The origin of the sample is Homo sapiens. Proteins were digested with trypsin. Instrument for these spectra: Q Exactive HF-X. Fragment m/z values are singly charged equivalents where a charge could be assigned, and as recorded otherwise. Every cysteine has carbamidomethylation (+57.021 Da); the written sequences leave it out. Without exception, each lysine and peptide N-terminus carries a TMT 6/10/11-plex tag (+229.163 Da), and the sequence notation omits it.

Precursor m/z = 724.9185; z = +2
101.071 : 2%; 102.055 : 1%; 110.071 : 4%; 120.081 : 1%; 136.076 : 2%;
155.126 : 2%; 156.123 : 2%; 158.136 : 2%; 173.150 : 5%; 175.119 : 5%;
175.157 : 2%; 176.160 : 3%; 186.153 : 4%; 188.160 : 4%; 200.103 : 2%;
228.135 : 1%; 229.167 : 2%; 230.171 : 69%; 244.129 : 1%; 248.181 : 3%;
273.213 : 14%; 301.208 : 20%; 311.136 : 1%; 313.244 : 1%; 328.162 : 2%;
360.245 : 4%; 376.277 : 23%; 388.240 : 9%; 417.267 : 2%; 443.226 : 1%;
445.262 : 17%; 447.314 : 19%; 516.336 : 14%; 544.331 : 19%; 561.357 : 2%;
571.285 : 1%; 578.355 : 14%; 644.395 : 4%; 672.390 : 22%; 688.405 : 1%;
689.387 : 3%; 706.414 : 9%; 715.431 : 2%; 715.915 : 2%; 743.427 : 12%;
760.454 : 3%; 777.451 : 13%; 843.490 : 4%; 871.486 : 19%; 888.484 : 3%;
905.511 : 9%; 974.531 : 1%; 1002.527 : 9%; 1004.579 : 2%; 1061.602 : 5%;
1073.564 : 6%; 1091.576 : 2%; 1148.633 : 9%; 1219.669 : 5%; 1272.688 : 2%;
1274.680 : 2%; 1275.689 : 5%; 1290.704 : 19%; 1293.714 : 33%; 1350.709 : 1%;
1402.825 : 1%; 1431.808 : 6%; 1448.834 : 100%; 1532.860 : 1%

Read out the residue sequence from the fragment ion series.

Since the precursor at m/z 724.9185 has charge 2+, its neutral mass is 1447.822 Da.

We read the y series from the C-terminus, starting from water plus a proton (19.018):
y1 376.277: +357.259 = K(+229.16)
y2 447.314: +71.037 = A
y3 578.355: +131.041 = M
y4 706.414: +128.059 = Q
y5 777.451: +71.037 = A
y6 905.511: +128.060 = Q
y7 1004.579: +99.068 = V
y8 1061.602: +57.023 = G
y9 1148.633: +87.031 = S
From the last y ion to the whole peptide (MH+): 300.20 = A with the terminal +229.16

b-ion series, N-terminus onward, starting at 1.007 (a proton):
b1 301.208: +300.201 = A with the terminal +229.16
b2 388.240: +87.032 = S
b3 445.262: +57.022 = G
b4 544.331: +99.069 = V
b5 672.390: +128.059 = Q
b6 743.427: +71.037 = A
b7 871.486: +128.059 = Q
b8 1002.527: +131.041 = M
b9 1073.564: +71.037 = A
The gap from the last b ion to the whole peptide (MH+, less water) is 357.26, which corresponds to K(+229.16)

The peptide in the match is ASGVQAQMAK, at 1447.822 Da by calculation.

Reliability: 0.99
Fragment assignments: 1448.834 [parent]; 230.171 [intact tag]; 376.277 [y1]; 672.390 [b5]; 301.208 [b1]; 871.486 [b7]; 544.331 [b4]; 447.314 [y2]; 445.262 [b3]; 578.355 [y3]; 516.336 [a4]; 273.213 [a1]; 777.451 [y5]; 743.427 [b6]; 388.240 [b2]; 1148.633 [y9]; 905.511 [y6]; 1002.527 [b8]; 706.414 [y4]; 1073.564 [b9]; 1061.602 [y8]; 644.395 [a5]; 360.245 [a2]; 843.490 [a7]; 689.387 [y4-NH3]; 888.484 [y6-NH3]; 101.071 [imm Q]; 715.431 [a6]; 417.267 [a3]; 1004.579 [y7]; 715.915 [parent-H2O^2+]; 200.103 [internal-QA]; 328.162 [internal-QAQ]; 974.531 [a8]; 228.135 [internal-VQ]; 244.129 [internal-SGV]; 688.405 [y4-H2O]